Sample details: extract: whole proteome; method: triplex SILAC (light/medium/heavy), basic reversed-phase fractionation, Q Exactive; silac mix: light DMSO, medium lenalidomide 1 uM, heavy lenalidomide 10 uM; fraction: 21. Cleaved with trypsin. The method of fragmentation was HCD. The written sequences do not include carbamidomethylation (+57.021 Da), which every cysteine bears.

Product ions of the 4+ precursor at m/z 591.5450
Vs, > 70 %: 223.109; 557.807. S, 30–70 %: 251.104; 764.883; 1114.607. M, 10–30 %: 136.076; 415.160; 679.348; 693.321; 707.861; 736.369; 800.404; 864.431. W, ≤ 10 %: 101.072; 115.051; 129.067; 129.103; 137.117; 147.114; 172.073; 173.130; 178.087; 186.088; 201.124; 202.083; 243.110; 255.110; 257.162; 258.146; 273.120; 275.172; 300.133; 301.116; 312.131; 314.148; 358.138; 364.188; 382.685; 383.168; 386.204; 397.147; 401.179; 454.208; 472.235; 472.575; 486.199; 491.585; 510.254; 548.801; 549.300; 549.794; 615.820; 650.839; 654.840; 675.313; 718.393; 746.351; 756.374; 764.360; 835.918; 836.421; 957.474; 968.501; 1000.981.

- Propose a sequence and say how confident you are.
  SYLSGGAGAAGGGGADPGNKKWEQK (very high)

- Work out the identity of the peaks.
  101.072,imm(Q)
115.051,GG internal
129.067,GA internal
129.103,y1-H2O
136.076,imm(Y)
147.114,y1
172.073,GN internal
173.130,LS-CO internal
186.088,GGA internal
201.124,LS internal
202.083,SGG internal
223.109,a2
243.110,GGAG internal
251.104,b2
257.162,y2-H2O
258.146,y2-NH3
273.120,SGGA internal
275.172,y2
301.116,GGAD internal
364.188,b3
386.204,y3-H2O
510.254,y15(3+)
548.801,y9-H2O(2+)
557.807,y9(2+)
650.839,y11(2+)
675.313,b8-H2O
679.348,y12(2+)
693.321,b8
707.861,y13(2+)
718.393,y5
736.369,y14(2+)
746.351,b9-H2O
756.374,y15-NH3(2+)
764.360,b9
764.883,y15(2+)
800.404,y16(2+)
835.918,y17(2+)
836.421,y17(2+) M+1
864.431,y18(2+)
1114.607,y9

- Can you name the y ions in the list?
  y1, y2, y5, y9, y11, y12, y13, y14, y15, y16, y17 and y18.

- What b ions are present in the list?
  b2, b3, b8 and b9.

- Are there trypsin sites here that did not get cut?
  2 missed: after K20 and K21.

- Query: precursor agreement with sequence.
  Theory gives m/z 591.5398; the error is then +8.8 ppm.